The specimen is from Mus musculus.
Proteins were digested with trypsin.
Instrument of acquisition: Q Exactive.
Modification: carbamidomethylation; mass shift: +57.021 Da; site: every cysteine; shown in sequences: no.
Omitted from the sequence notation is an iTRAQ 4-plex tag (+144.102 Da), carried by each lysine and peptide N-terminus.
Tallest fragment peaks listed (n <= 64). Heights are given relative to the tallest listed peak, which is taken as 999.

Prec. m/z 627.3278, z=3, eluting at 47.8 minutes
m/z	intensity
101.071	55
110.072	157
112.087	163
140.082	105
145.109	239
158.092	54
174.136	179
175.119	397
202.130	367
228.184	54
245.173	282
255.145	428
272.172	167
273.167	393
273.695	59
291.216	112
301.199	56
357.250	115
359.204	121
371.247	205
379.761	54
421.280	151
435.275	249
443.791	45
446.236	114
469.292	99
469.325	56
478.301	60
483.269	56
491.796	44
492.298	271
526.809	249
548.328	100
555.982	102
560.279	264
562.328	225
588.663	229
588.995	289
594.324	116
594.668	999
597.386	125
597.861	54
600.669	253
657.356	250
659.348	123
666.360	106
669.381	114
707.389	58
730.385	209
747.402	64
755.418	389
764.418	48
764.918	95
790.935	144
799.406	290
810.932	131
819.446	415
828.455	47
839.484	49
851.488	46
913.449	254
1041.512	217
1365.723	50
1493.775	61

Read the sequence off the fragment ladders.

Charge 3+ and m/z 627.3278 put the neutral mass of the precursor at 1878.962 Da.

Reading the y ions from the C-terminus, with water plus a proton (19.018) as the start:
y1 175.119: +156.101 = R
y2 272.172: +97.053 = P
y3 359.204: +87.032 = S
y4 446.236: +87.032 = S
y5 560.279: +114.043 = N
y6 659.348: +99.069 = V
y7 730.385: +71.037 = A
Final y -> MH+: 1149.58 = a gap that this step does not resolve

b ions read from the N-terminal end; the starting point is a proton (1.007):
b1 202.130: +201.123 = G with the terminal +144.10
b2 273.167: +71.037 = A
b4 469.292: +196.125 = tentatively P + V, order unknown

Across the two ladders, b 469.292 to the complement of y 730.385: 681.30 = a gap that this step does not resolve

Putting the steps together: GA[196.125 Da][681.30 Da]AVNSSPR. This is not a full sequence.

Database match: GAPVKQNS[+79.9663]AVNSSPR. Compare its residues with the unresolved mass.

PV weighs 196.121, for the gap of 196.125.
K[+144.1021]QNS[+79.9663] weighs 681.297, for the gap of 681.30.
The whole peptide comes to 1878.956 Da, against 1878.962 measured.

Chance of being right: 0.99
Labelled peaks: 101.071 imm(Q) | 112.087 imm(R-NH3) | 145.109 whole tag | 158.092 y1-NH3 | 174.136 a1 | 175.119 y1 | 202.130 b1 | 245.173 a2 | 255.145 y2-NH3 | 272.172 y2 | 273.167 b2 | 359.204 y3 | 371.247 b5++ | 435.275 b6++ | 446.236 y4 | 469.292 b4 | 469.325 internal PVK | 492.298 b7++ | 526.809 b8-H3PO4++ | 560.279 y5 | 562.328 b9-H3PO4++ | 594.668 precursor-H3PO4+++ | 597.386 internal PVKQ | 657.356 y11-H3PO4++ | 659.348 y6 | 730.385 y7 | 755.418 y13-H3PO4++ | 790.935 y14-H3PO4++ | 799.406 y8-H3PO4 | 913.449 y9-H3PO4 | 1041.512 y10-H3PO4